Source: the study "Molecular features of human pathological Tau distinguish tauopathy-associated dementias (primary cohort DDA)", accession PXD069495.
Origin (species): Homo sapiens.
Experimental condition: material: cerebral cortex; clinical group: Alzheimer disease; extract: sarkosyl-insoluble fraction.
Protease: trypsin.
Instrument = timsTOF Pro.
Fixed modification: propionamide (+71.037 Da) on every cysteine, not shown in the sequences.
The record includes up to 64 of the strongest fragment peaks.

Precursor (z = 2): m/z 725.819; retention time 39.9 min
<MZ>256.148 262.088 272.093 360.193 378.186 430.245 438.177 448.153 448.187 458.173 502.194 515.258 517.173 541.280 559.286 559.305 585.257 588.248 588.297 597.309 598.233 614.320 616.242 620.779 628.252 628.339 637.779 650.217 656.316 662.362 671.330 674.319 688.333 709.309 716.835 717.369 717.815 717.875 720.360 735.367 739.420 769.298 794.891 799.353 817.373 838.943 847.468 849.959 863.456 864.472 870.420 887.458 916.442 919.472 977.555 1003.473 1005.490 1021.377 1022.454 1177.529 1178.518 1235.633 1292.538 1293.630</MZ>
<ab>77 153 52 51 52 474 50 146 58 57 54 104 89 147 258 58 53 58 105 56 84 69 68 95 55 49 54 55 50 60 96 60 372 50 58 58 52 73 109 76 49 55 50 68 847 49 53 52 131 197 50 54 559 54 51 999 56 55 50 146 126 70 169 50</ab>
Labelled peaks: 262.088 -> internal CS; 430.245 -> y3; 448.153 -> b4; 517.173 -> b5-H2O; 541.280 -> y4-H2O; 559.286 -> y4; 616.242 -> b6-H2O; 637.779 -> y10-H2O++; 688.333 -> y5; 799.353 -> y6-H2O; 817.373 -> y6; 916.442 -> y7; 1003.473 -> y8; 1021.377 -> b9; 1177.529 -> y9; 1292.538 -> y10
Peptide candidates:
- SADCSVEEEPWK - 99%
Modifications: only the fixed ones; Intensity explained: 59%; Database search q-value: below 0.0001; Species: Homo sapiens; Neutral mass: 1449.623 Da; Order taken from the database: S1-A2, P10-K12